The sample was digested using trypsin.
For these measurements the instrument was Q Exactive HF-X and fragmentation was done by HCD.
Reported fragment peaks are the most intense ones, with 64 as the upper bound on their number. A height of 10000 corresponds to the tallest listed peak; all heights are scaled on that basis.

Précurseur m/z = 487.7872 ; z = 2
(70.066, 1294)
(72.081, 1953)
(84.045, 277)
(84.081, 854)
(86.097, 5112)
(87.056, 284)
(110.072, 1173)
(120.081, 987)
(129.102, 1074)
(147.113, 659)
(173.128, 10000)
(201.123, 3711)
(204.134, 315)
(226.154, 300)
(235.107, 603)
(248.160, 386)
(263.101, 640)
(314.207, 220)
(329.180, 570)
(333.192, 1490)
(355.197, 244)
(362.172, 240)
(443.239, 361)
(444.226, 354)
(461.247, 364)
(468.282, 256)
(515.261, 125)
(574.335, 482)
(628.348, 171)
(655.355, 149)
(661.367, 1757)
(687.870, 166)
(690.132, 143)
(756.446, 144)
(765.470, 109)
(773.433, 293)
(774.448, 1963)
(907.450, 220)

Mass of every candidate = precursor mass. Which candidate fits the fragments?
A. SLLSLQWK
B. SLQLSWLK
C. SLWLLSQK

Answer: A (SLLSLQWK). Matching the b and y ions to the spectrum gives 8 for A, 4 for B and 3 for C.

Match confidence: 99%
Fragment assignments:
ion	m/z
y1	147.113
y2	333.192
y3	461.247
y4	574.335
y5	661.367
y6	774.448
b2	201.123
b3	314.207
y1-H2O	129.102
y3-H2O	443.239
y3-NH3	444.226
y6-H2O	756.446
a2	173.128
internal-SLQ	329.180
internal-SLQW	515.261
immonium Q-NH3	84.045
immonium K-NH3	84.081
immonium L/I	86.097